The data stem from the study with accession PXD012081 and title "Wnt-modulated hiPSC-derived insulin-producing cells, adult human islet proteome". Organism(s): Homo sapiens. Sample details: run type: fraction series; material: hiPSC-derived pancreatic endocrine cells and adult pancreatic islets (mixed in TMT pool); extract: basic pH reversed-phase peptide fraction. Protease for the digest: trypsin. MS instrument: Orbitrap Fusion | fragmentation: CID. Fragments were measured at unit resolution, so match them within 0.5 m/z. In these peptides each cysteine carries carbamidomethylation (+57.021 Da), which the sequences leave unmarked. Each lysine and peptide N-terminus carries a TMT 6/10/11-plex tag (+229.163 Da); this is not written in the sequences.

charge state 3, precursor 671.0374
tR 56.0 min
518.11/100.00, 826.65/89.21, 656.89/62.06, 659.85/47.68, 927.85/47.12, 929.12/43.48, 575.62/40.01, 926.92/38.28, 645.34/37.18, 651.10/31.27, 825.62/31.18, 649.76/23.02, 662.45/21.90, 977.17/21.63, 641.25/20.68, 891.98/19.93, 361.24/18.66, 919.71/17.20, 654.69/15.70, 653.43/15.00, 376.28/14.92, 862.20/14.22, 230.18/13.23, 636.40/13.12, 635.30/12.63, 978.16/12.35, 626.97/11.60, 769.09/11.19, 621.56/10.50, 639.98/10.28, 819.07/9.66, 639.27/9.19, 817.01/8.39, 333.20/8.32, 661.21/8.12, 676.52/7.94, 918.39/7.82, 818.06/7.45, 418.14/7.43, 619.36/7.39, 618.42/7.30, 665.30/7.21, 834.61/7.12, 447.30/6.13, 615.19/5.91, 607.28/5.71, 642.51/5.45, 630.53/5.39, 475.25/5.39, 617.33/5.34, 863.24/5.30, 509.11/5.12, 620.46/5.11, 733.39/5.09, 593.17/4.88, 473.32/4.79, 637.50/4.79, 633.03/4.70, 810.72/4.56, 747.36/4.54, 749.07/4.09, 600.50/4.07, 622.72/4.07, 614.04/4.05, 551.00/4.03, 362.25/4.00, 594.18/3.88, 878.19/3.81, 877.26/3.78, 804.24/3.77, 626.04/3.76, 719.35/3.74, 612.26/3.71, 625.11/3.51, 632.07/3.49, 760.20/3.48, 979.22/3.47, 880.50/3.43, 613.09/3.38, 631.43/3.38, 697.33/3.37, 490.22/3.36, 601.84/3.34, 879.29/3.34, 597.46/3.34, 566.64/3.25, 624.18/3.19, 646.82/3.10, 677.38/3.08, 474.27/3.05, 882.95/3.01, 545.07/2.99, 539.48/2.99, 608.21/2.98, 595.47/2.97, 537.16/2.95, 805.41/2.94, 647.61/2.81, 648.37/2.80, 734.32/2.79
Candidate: MPSDSDDSLTKK 99%
Elemental formula: C77[13C]12H150N17[15N]3O29S
Order not fixed by the main ion series: P2-D6, S8-T10
Assignments:
575.62: y6++
825.62: y11++
977.17: b7
361.24: b1
376.28: y1
862.20: b6
978.16: b7 isotope
639.98: b10++
817.01: y11-H2O++
333.20: a1
863.24: b6 isotope
733.39: y2
362.25: b1 isotope
734.32: y2 isotope